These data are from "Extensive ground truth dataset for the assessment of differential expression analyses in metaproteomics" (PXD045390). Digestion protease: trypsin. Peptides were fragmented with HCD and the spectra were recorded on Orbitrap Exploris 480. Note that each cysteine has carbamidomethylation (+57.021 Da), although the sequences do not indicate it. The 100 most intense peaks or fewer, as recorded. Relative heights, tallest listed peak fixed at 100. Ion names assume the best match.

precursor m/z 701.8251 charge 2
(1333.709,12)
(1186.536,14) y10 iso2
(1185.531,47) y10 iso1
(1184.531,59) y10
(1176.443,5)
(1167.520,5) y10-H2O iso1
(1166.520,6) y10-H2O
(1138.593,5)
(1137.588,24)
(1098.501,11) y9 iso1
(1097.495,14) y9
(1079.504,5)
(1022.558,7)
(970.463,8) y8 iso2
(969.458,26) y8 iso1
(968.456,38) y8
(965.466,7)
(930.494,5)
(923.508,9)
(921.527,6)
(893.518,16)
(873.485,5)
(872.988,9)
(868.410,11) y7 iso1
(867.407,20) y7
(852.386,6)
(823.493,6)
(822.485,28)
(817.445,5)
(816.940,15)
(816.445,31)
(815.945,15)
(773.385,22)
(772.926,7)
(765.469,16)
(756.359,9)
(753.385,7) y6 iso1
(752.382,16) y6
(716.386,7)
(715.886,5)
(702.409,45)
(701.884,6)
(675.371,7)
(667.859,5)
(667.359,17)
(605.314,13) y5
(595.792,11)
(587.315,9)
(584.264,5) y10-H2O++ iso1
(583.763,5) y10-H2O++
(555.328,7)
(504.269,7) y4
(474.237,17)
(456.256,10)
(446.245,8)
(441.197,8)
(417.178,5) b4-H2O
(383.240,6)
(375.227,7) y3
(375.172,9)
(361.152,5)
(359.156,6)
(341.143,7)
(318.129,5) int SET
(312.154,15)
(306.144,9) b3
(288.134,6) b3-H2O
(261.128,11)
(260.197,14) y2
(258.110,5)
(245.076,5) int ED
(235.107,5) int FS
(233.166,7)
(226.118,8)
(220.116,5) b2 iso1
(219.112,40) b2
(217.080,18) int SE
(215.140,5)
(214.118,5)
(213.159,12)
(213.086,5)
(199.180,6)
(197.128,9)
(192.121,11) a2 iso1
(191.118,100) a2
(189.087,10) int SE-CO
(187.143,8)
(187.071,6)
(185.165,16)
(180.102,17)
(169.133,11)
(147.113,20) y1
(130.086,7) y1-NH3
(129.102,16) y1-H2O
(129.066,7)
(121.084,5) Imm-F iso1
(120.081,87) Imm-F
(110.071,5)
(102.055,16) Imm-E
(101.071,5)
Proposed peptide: AFSETDFTEDLK
Probability correct: 0.99
Mods: none; Theoretical neutral mass: 1401.6300 Da; Intensity explained: 53%; Precursor neutral mass: 1401.636 Da; Residues the ladder does not order: A1-F2
Apparently also in the isolation window: IM(+15.99)NVIGEPVDEAGPLVTAHK/3 at m/z 702.70, with b2 261.128, b3 375.172, y4 456.256, b4 474.237, y5 555.328, b7 773.385, y8 822.485, y9 893.518, y10 1022.558, y11 1137.588, y13 1333.709